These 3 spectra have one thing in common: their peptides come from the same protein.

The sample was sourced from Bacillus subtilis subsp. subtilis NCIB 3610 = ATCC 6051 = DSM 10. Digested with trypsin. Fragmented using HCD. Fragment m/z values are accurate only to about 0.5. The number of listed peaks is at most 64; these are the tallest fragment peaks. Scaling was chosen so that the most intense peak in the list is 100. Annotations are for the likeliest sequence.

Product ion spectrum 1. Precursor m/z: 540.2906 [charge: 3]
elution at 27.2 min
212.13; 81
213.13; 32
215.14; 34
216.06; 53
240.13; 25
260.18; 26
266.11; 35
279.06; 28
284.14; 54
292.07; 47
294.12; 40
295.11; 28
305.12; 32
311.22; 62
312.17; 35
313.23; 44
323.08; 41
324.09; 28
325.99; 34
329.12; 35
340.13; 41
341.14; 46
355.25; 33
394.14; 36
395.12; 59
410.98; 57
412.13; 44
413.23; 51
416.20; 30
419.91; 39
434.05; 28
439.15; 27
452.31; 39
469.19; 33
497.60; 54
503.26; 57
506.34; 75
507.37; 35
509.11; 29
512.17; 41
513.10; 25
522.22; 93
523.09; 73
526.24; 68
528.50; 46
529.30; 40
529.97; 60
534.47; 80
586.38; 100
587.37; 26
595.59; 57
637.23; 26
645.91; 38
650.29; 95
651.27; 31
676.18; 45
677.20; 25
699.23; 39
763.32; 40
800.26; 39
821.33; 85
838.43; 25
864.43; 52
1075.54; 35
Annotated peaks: [(416.20, "y3"), (503.26, "y4"), (650.29, "y5"), (763.32, "y6"), (864.43, "y7"), (1075.54, "y9"), (595.59, "y10^2"), (645.91, "y11^2"), (216.06, "b2"), (329.12, "b3"), (838.43, "b8-H2O"), (637.23, "y11-NH3^2 or y11-H2O^2"), (534.47, "prec-H2O^3"), (651.27, "y5 iso1")]
First choice: QSITNPNTIM(+15.99)SIKR 0.99

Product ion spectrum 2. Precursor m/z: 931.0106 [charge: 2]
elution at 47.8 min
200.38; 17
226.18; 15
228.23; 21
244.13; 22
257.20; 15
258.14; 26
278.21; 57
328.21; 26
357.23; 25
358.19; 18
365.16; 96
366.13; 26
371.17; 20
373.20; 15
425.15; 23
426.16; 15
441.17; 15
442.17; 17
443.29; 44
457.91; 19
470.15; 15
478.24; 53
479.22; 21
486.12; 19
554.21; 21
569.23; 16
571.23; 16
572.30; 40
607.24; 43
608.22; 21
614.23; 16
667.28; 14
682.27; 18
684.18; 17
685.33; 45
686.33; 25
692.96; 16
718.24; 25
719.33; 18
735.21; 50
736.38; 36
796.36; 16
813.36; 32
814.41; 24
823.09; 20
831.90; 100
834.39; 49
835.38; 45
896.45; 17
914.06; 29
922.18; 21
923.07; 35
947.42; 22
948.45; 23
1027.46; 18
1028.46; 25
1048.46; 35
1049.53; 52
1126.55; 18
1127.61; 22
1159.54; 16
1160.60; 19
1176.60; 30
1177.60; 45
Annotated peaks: [(278.21, "y2"), (365.16, "y3"), (478.24, "y4"), (607.24, "y5"), (735.21, "y6"), (834.39, "y7"), (947.42, "y8"), (1048.46, "y9"), (1176.60, "y10"), (831.90, "y14^2"), (328.21, "b3"), (443.29, "b4"), (572.30, "b5"), (685.33, "b6"), (813.36, "b7"), (1027.46, "b9"), (1126.55, "b10"), (1159.54, "y10-NH3"), (425.15, "b4-H2O"), (554.21, "b5-H2O"), (667.28, "b6-H2O"), (796.36, "b7-NH3"), (896.45, "b8-H2O"), (922.18, "prec-H2O^2"), (366.13, "y3 iso1"), (479.22, "y4 iso1"), (608.22, "y5 iso1"), (686.33, "b6 iso1")]
First choice: AKKDELQTIVQELSMK 0.99

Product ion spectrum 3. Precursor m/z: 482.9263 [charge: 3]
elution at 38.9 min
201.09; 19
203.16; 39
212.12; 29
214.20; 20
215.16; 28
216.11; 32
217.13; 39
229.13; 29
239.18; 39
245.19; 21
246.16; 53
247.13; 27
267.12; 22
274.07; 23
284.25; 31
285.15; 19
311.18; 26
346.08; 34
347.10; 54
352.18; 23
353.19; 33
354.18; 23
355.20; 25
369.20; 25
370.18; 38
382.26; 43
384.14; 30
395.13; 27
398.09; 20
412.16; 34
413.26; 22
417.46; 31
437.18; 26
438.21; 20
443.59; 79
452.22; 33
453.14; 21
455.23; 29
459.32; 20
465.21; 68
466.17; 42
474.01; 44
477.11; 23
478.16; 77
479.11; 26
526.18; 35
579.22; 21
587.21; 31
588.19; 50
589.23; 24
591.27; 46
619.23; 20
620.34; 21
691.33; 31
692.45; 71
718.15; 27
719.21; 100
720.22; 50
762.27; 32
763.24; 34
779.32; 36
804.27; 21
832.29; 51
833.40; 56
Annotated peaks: [(347.10, "y3"), (478.16, "y4"), (591.27, "y5"), (692.45, "y6"), (452.22, "y8^2"), (216.11, "b2"), (311.18, "b3-H2O"), (369.20, "b7-H2O^2"), (477.11, "prec-H2O^3"), (479.11, "y4 iso1")]
First choice: QSITNPNTIMSIK 0.99

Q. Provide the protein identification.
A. Chaperone protein DnaK (dnaK, P17820).

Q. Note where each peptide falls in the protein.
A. QSITNPNTIMSIK (56-68), QSITNPNTIMSIKR (56-69), AKKDELQTIVQELSMK (556-571).

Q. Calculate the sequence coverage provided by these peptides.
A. 5% coverage, from 30 of 611 residues.